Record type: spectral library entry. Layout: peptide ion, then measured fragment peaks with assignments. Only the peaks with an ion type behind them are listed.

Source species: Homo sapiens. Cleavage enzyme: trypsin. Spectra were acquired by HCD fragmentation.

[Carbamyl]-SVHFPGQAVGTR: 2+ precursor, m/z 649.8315
212.1026:1 <b2-H2O>
237.1337:2 <internal-VH>
257.1391:6 <internal-HF-CO>
285.1342:12 <internal-HF>
333.1866:2 <y3>
339.1770:7 <a3>
367.1716:43 <b3>
384.2026:2 <internal-VHF>
466.7498:2 <y9++>
486.2448:5 <a4>
503.2971:1 <y5>
514.2400:16 <b4>
535.2798:12 <y10++>
584.8106:1 <y11++>
641.3160:3 <p-NH3++>
688.3731:4 <y7>
768.3980:2 <y8-NH3>
785.4247:100 <y8>
932.4922:34 <y9>
1069.5510:5 <y10>
Assignment confidence: 99%

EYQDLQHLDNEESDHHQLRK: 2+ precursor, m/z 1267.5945
110.0724:4 <imm(H)>
136.0763:3 <imm(Y)>
244.0947:4 <internal-QD>
275.1042:3 <b2-H2O>
303.2156:4 <y2>
403.1639:8 <b3-H2O>
416.3032:5 <y3>
518.1935:10 <b4-H2O>
536.2083:4 <b4>
544.3627:10 <y4>
649.2877:5 <b5>
681.4184:18 <y5>
818.4758:69 <y6>
870.9095:3 <y14-NH3++>
879.4270:12 <y14++>
914.4048:10 <b7>
991.0004:4 <y16-H2O++>
999.9987:18 <y16++>
1020.5387:4 <y8>
1027.4901:10 <b8>
1048.9976:3 <y17-NH3++>
1057.5238:3 <y17++>
1113.0312:3 <y18-NH3++>
1142.5071:21 <b9>
1149.5809:5 <y9>
1194.5312:16 <b19++>
1258.5958:100 <p-H2O++>
1392.6748:21 <y11>
1507.6998:5 <y12>
1620.7737:4 <y13>
1621.7723:5 <y13 iso1>
1716.6781:17 <b14>
Assignment confidence: 99%